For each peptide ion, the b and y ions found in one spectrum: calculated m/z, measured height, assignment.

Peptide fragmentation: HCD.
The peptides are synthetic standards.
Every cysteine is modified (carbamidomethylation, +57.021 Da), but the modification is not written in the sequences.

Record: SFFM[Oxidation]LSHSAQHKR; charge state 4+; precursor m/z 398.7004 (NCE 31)
175.119  470 = y1
220.640  90 = y3++
235.108  210 = b2
284.669  10 = y4++
288.491  20 = y7+++
303.214  190 = y2
317.502  40 = y8+++
355.197  70 = y9+++
363.704  200 = y6++
382.176  10 = b3
404.208  100 = y10+++
432.233  949 = y7++
440.273  290 = y3
453.231  230 = y11+++
475.749  759 = y8++
532.291  999 = y9++
568.331  200 = y4
605.809  480 = y10++
639.369  270 = y5
679.343  60 = y11++
726.401  559 = y6
863.459  100 = y7
950.492  100 = y8
1063.576  10 = y9

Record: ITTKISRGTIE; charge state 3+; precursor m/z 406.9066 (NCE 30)
148.060  999 = y1
215.139  170 = b2
261.145  50 = y2
429.264  100 = b8++
444.282  70 = b4
452.267  280 = y8++
479.788  360 = b9++
502.790  210 = y9++
536.330  60 = b10++
553.314  370 = y10++
662.347  400 = y6
775.431  549 = y7
857.520  90 = b8
903.526  190 = y8
958.568  170 = b9

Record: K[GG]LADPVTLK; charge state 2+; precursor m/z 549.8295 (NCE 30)
147.113  190 = y1
260.197  120 = y2
356.229  220 = b2
361.245  180 = y3
420.235  20 = b7++
427.266  150 = b3
460.313  20 = y4
542.293  300 = b4
557.366  839 = y5
639.346  30 = b5
672.393  190 = y6
738.414  70 = b6
743.430  999 = y7
839.462  100 = b7
856.514  280 = y8
952.546  60 = b8

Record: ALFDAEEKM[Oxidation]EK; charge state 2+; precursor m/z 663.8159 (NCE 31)
147.113  150 = y1
185.128  470 = b2
276.155  30 = y2
332.197  80 = b3
423.191  120 = y3
440.708  130 = y7++
447.224  80 = b4
498.221  160 = y8++
518.261  40 = b5
551.286  130 = y4
571.755  999 = y9++
628.297  260 = y10++
647.304  40 = b6
680.328  180 = y5
809.371  200 = y6
880.408  270 = y7
995.435  519 = y8
1051.476  260 = b9
1142.503  390 = y9
1180.519  60 = b10

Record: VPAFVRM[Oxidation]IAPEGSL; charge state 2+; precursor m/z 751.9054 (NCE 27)
132.102  60 = y1
197.128  100 = b2
219.134  110 = y2
268.166  70 = b3
276.155  40 = y3
405.198  20 = y4
409.223  10 = b7++
415.234  70 = b4
465.765  40 = b8++
501.284  150 = b9++
502.251  999 = y5
514.302  30 = b5
549.810  20 = b10++
573.288  200 = y6
614.331  100 = b11++
642.842  80 = b12++
686.372  100 = y7
702.371  170 = y13++
817.439  20 = b7
930.523  160 = b8
989.508  60 = y9
1001.560  869 = b9
1088.577  60 = y10
1227.655  60 = b11
1235.645  50 = y11
1284.677  40 = b12
1306.682  70 = y12
1371.709  10 = b13
1403.735  30 = y13

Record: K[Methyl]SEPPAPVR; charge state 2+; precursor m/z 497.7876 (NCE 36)
175.119  180 = y1
230.150  70 = b2
270.169  30 = y5++
318.695  100 = y6++
359.193  200 = b3
371.240  60 = y3
442.277  30 = y4
456.245  20 = b4
539.330  230 = y5
624.335  100 = b6
636.383  999 = y6
765.425  80 = y7
820.456  30 = b8
852.457  310 = y8